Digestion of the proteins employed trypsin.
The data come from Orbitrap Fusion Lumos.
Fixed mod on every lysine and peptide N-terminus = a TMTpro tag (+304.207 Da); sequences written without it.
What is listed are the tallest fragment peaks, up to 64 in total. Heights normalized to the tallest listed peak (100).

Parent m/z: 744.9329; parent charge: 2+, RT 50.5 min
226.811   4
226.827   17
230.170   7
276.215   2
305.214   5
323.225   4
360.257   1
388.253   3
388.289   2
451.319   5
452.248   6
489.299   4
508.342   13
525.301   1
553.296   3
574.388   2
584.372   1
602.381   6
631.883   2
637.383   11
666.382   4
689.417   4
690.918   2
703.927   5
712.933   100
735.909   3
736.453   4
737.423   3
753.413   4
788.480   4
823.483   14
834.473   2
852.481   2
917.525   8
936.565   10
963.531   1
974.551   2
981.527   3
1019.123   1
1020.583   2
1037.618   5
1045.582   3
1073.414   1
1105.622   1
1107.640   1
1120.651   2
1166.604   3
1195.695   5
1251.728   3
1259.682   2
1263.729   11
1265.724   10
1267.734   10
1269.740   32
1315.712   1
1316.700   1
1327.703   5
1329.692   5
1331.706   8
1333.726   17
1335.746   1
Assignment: M[Oxidation]TISVEGK
Confidence: confident
Other candidates: none close
Elemental formula: C52[13C]14H115N11[15N]4O20S
Calculated monoisotopic mass: 1487.8515 Da
Cleavages seen: 7 of 7
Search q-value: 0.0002
Precursor neutral mass: 1487.851 Da
Assignments:
whole tag: 305.21
y1: 451.32
b1: 452.25
b2-64: 489.30
y2: 508.34
a2: 525.30
b2: 553.30
b3-64: 602.38
y3: 637.38
b3: 666.38
b4-64: 689.42
precursor-64^2+: 712.93
y4: 736.45
b4: 753.41
b5-64: 788.48
y5: 823.48
b5-18: 834.47
b5: 852.48
b6-64: 917.53
y6: 936.57
b7-64: 974.55
b6: 981.53
y7-17: 1020.58
y7: 1037.62